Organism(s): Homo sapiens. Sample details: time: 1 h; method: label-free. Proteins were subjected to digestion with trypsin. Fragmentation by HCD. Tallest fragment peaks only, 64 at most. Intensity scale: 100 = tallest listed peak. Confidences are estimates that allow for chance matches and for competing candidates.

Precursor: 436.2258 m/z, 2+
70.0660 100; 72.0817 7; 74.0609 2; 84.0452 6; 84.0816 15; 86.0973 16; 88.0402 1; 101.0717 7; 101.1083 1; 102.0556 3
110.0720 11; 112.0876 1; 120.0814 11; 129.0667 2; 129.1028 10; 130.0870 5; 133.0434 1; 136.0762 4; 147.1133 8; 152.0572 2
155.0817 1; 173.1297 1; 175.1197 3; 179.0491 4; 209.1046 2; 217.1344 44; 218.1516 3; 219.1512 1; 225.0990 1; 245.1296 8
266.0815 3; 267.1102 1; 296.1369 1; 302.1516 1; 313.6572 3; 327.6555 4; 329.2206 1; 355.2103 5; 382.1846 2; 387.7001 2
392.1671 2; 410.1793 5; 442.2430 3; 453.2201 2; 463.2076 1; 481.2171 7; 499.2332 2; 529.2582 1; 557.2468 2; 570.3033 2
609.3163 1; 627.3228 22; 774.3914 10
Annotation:
m/z 147.11: y1+ +K
m/z 218.15: y2+ +A
m/z 355.21: y3+ +H
m/z 327.66: b6++
m/z 129.10: y1-H2O+
m/z 130.09: y1-NH3+
m/z 499.23: b5-H2O+
m/z 84.08: immonium K-NH3
m/z 86.10: immonium L/I
m/z 101.11: immonium K
m/z 110.07: immonium H
Leading candidate: SANIMHAK 90%
Chemical formula: C36H62N12O11S
Monoisotopic mass: 870.4382 Da
Precursor mass error: -1.3 ppm
Share of listed intensity explained: 22%
Bond coverage: 3 of 7
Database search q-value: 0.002
Organism: Homo sapiens
Measured neutral mass: 870.437 Da